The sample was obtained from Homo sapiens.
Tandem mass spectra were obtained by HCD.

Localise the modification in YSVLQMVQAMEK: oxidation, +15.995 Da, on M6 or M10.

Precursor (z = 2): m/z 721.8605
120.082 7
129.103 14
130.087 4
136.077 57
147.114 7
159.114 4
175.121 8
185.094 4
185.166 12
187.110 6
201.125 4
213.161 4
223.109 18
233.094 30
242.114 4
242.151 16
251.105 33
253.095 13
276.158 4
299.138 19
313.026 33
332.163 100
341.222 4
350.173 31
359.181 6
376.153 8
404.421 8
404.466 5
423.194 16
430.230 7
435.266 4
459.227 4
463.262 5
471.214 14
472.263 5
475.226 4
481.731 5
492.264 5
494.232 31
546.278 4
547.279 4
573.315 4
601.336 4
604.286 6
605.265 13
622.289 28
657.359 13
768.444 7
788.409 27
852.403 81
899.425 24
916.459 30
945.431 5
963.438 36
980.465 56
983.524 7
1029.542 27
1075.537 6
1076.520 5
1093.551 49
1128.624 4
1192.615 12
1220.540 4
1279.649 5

Site = M10; peptide = YSVLQMVQAM[Oxidation]EK. A modification at M10 accounts for y3 at 423.194, y4 at 494.232 and y5 at 622.289, whereas one at M6 does not.

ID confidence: firm, 99%
Assignments: y1 147.11, y2 276.16, y3 423.19, y4 494.23, y5 622.29, y7 852.40, y8 980.47, y9 1093.55, y9++ 547.28, y10 1192.62, y11 1279.65, b2 251.11, b3 350.17, b4 463.26, y1-H2O 129.10, y1-NH3 130.09, y5-H2O 604.29, y5-NH3 605.27, y6-CH4SO 657.36, y7-CH4SO 788.41, y8-CH4SO 916.46, y8-NH3 963.44, y8-H2O++ 481.73, y9-CH4SO 1029.54, y9-H2O 1075.54, y9-NH3 1076.52, y10-CH4SO 1128.62, b2-H2O 233.09, b3-H2O 332.16, a2 223.11, a4 435.27, SV-CO internal 159.11, VL-CO internal 185.17, SV internal 187.11, VL internal 213.16, LQ internal 242.15, VLQ internal 341.22, VLQM internal 472.26, imm. Y 136.08